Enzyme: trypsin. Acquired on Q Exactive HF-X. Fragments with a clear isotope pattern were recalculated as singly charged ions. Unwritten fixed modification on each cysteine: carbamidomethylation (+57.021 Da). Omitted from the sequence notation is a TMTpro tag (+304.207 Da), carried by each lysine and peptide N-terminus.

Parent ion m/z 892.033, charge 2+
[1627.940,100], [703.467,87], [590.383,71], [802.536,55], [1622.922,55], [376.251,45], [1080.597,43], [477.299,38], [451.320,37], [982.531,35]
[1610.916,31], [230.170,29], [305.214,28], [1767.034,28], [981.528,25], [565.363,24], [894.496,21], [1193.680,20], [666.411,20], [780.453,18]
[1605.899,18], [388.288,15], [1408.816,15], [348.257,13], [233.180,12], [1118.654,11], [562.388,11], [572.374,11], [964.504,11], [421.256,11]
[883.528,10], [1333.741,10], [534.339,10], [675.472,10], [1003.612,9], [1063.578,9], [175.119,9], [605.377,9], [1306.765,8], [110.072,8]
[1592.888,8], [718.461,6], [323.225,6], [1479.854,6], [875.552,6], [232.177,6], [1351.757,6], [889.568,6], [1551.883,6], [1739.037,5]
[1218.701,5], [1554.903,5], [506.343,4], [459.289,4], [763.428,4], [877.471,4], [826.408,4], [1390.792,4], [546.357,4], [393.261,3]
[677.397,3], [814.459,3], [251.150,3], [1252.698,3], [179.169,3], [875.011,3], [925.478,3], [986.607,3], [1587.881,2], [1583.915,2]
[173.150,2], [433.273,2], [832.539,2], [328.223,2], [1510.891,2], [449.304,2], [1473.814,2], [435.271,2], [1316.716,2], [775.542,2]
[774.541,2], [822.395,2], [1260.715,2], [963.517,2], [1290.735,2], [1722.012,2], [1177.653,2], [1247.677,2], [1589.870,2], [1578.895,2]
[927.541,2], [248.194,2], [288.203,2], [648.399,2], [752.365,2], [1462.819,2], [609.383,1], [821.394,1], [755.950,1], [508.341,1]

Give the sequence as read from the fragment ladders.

The precursor sits at m/z 892.033 with charge 2+, so the neutral mass is 1782.051 Da.

y series, reading in from the C-terminus, initial value water plus a proton (19.018):
y1 451.320: +432.302 = K(+304.21)
y2 565.363: +114.043 = N
y3 666.411: +101.048 = T
y4 780.453: +114.042 = N
y5 894.496: +114.043 = N
y6 981.528: +87.032 = S
y7 1080.597: +99.069 = V
y8 1193.680: +113.083 = L/I
y9 1306.765: +113.085 = L/I
From the end of the y ladder to the whole peptide (MH+): 476.29 = a gap that could be A + T, after taking off the terminal +304.21

Beginning at a proton (1.007), read the b ions from the N-terminus:
b1 376.251: +375.244 = A with the terminal +304.21
b2 477.299: +101.048 = T
b3 590.383: +113.084 = L/I
b4 703.467: +113.084 = L/I
b5 802.536: +99.069 = V
b6 889.568: +87.032 = S
b7 1003.612: +114.044 = N
b9 1218.701: +215.089 = a gap that could be N + T, or Q + S
From the last b ion to the whole peptide (MH+ - H2O): 546.35 = a gap that could be K(+304.21) + N

The match is the peptide ATLIVSNNTNK. Its calculated mass is 1782.050 Da. These steps cannot tell L from I.

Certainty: 99%
Fragment assignments: y1 = 451.32; y2 = 565.36; y3 = 666.41; y4 = 780.45; y5 = 894.50; y6 = 981.53; y7 = 1080.60; y8 = 1193.68; y9 = 1306.77; b1 = 376.25; b2 = 477.30; b3 = 590.38; b4 = 703.47; b5 = 802.54; b6 = 889.57; b7 = 1003.61; b9 = 1218.70; y3-H2O = 648.40; y4-NH3 = 763.43; y5-NH3 = 877.47; y6-H2O = 963.52; y6-NH3 = 964.50; y7-NH3 = 1063.58; y10-NH3 = 1390.79; b2-H2O = 459.29; b3-H2O = 572.37; a1 = 348.26; a2 = 449.30; a3 = 562.39; a4 = 675.47; a5 = 774.54; int. TLI = 328.22; cleaved tag = 305.21; a5 isotope = 775.54